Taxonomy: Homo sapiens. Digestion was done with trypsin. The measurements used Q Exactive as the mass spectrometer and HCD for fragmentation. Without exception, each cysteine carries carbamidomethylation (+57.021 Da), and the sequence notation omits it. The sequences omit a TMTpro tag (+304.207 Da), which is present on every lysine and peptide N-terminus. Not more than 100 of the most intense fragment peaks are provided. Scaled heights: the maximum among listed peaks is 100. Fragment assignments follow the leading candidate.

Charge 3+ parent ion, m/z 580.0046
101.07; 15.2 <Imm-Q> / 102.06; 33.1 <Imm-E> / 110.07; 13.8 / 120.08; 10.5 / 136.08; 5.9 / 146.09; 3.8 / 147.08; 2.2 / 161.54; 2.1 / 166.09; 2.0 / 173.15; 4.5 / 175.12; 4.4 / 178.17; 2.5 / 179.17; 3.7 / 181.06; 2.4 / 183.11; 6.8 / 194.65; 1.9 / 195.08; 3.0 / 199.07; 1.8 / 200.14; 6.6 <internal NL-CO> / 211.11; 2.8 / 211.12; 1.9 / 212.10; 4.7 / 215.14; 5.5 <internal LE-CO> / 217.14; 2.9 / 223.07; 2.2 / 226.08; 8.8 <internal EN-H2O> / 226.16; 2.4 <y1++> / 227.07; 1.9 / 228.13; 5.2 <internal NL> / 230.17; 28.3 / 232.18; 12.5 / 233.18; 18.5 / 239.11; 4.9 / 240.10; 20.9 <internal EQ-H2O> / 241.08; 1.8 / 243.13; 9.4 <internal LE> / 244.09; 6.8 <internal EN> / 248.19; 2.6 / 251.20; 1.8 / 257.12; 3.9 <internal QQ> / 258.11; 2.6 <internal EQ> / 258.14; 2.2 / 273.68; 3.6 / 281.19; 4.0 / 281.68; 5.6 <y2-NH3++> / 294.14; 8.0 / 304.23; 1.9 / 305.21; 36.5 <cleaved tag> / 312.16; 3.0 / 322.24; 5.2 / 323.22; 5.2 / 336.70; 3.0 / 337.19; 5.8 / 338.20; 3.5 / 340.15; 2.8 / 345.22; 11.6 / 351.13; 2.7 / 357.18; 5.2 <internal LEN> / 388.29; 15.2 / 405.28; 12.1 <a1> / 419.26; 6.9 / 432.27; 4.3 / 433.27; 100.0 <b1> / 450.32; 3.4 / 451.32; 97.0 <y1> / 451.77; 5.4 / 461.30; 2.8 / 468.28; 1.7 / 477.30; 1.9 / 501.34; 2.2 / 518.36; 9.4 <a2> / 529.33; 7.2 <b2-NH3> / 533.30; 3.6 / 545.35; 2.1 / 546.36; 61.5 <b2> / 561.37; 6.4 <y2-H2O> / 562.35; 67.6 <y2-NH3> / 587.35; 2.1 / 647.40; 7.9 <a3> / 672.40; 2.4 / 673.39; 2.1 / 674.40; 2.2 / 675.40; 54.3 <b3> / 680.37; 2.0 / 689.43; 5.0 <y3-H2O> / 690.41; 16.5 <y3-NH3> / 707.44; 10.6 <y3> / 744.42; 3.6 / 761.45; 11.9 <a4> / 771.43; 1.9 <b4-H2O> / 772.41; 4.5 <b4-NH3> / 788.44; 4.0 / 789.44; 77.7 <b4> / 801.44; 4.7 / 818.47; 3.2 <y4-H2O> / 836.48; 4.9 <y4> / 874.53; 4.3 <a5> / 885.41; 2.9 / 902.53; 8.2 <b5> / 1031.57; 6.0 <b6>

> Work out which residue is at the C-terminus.
The residue is lysine (K).

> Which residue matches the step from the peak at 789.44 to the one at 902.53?
Delta = 113.09; match: leucine or isoleucine (L/I) (residue mass 113.08).

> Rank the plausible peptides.
QLENLEQQK
Posterior probability: 99%

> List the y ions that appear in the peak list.
y1, y3 and y4.

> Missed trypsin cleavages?
Zero missed sites.